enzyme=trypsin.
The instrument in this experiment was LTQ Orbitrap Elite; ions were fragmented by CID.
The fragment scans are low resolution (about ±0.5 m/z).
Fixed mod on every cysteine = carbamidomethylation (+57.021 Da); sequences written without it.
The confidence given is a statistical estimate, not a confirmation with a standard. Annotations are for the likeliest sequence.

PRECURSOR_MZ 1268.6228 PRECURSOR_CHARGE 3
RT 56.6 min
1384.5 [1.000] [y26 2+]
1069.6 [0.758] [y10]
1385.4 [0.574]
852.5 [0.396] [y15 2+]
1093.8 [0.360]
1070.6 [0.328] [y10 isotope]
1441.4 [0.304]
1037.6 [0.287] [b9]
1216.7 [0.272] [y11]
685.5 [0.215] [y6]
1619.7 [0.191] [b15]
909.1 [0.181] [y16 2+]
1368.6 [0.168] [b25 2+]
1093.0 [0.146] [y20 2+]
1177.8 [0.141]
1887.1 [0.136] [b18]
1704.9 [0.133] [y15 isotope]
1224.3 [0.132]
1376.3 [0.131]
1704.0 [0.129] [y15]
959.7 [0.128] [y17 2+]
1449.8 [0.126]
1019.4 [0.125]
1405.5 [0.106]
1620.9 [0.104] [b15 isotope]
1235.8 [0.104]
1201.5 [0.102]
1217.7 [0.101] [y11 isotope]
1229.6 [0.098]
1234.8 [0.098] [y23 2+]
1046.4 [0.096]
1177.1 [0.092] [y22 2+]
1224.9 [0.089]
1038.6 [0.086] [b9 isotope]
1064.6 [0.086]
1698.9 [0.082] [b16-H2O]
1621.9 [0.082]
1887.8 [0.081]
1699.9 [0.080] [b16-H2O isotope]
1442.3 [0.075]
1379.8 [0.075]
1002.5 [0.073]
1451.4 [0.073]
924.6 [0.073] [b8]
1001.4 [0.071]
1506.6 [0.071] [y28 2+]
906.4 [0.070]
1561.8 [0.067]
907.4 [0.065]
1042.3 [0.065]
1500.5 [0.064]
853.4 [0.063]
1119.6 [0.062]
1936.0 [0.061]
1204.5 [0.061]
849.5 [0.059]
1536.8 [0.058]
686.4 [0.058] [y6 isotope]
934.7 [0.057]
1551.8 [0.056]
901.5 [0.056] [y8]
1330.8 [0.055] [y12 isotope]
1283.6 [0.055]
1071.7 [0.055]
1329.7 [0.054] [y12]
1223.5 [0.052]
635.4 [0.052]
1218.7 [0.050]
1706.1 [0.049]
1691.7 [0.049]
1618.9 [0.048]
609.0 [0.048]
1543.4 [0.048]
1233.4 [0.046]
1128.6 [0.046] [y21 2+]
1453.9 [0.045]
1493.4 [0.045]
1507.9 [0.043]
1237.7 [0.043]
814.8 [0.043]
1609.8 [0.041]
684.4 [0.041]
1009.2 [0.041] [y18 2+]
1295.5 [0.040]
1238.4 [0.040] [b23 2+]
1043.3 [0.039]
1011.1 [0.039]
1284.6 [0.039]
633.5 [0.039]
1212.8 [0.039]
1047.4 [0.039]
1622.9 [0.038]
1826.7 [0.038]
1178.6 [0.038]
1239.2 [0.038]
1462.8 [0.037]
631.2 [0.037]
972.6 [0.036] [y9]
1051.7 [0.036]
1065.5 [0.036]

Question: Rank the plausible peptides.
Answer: QIFSTSEMLPDSDPAPAVTLPNYLFPASEPDALNR
Confidence: 0.99
Alternative assignments: none

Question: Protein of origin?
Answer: ETS-related transcription factor Elf-4 (ELF4, Q99607), residues 112 to 146.

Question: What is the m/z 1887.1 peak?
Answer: The signal at m/z 1887.1 is annotated b18: the first 18 residues (QIFSTSEMLPDSDPAPAV), charge 1+.